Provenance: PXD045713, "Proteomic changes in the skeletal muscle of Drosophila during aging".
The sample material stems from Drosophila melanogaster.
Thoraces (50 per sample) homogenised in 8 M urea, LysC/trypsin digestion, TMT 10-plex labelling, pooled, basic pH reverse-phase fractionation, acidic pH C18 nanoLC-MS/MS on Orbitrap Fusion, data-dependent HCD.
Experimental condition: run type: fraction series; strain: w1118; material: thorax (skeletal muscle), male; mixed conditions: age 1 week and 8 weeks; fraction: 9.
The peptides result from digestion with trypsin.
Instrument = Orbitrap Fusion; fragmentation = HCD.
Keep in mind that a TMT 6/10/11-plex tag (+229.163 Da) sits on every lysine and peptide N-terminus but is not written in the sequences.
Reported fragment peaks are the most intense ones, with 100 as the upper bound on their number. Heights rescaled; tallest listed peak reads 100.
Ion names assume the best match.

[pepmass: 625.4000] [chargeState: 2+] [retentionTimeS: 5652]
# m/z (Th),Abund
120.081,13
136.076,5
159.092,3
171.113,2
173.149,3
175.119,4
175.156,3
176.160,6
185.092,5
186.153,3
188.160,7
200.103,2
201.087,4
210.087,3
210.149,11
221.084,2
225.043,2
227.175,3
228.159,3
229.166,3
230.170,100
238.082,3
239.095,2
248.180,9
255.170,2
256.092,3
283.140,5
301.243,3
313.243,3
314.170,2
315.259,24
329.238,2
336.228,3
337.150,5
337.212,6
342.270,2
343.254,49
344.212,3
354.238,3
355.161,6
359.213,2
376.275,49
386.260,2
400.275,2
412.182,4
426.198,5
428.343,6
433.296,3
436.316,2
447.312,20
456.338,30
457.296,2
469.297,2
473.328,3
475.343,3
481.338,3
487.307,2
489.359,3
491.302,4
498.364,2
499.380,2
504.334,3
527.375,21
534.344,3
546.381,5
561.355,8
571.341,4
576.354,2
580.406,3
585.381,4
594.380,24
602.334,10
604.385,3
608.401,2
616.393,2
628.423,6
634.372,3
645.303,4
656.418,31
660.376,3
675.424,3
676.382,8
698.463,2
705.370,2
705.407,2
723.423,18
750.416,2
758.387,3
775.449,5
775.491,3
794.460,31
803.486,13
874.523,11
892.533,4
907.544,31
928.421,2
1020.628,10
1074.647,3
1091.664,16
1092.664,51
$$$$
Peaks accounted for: 376.275 -> y1, 447.312 -> y2, 594.380 -> y3, 723.423 -> y4, 794.460 -> y5, 907.544 -> y6, 343.254 -> b1, 456.338 -> b2, 527.375 -> b3, 656.418 -> b4, 803.486 -> b5, 874.523 -> b6, 705.407 -> y4-H2O, 315.259 -> a1, 428.343 -> a2, 499.380 -> a3, 628.423 -> a4, 775.491 -> a5, 616.393 -> precursor-H2O²⁺, 201.087 -> internal AE, 314.170 -> internal LAE, 120.081 -> immonium F, 230.170 -> tag ion
Sequence: LLAEFAK (confident, 99%)
Mods: only the fixed ones | Chemical formula: C54[13C]8H102N10[15N]2O14 | Backbone bonds with an ion: 6 of 6 | Source protein: Tiggrin (Tig, Q9VMD9) | Taxon: Drosophila melanogaster | Neutral mass: 1248.785 Da | Stretches of unproven order: none